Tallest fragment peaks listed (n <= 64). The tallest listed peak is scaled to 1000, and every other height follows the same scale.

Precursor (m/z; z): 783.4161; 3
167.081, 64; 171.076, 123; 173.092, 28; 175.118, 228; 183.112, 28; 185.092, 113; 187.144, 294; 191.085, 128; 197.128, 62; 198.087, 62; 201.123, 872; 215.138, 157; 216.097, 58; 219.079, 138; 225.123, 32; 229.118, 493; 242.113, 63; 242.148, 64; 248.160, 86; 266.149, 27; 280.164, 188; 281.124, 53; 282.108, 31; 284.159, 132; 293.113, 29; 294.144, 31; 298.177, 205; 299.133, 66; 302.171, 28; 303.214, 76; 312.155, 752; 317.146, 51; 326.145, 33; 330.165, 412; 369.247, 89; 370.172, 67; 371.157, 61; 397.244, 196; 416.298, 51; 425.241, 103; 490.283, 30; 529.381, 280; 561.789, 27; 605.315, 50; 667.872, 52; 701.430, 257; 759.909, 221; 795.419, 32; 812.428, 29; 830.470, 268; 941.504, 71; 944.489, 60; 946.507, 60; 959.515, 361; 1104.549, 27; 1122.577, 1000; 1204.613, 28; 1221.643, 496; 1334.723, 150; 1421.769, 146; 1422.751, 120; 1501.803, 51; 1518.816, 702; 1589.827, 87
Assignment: DLTLQSTAPSLVYEEGDLIKR, near certain
Modified residues: none
Formula: C103H170N26O36
Calculated mass: 2347.2271 Da
Share of listed intensity explained: 85%
Bond coverage: 14 of 20
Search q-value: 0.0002
From protein: Ribonuclease E (rne, N0B2L6)
Residues: 397-417
Observed mass: 2347.226 Da
Order not fixed by the main ion series: D1-L2, L4-A8, G16-D17
Identified fragments: 167.081: int. PS-H2O, 173.092: int. TA, 175.118: y1, 185.092: int. PS, 187.144: int. LT-CO, 197.128: int. LT-H2O, 198.087: int. QS-H2O, 201.123: a2, 215.138: int. LT, 216.097: int. QS, 229.118: b2, 242.148: int. LQ, 280.164: int. PSL-H2O, 293.113: int. YE, 298.177: int. PSL, 299.133: int. QST-H2O, 302.171: a3, 303.214: y2, 312.155: b3-H2O, 317.146: int. QST, 330.165: b3, 397.244: int. PSLV, 416.298: y3, 425.241: b4-H2O, 529.381: y4, 561.789: y9^2, 667.872: y11^2, 701.430: y6, 759.909: y13^2, 830.470: y7, 941.504: y8-H2O, 944.489: y17-H2O^2, 959.515: y8, 1122.577: y9, 1204.613: y10-NH3, 1221.643: y10, 1334.723: y11, 1421.769: y12, 1518.816: y13

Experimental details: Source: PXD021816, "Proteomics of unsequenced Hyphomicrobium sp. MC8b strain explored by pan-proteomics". The sample was taken from Hyphomicrobium sp. MC8b. Protease used: trypsin. The instrument in this experiment was Q Exactive HF.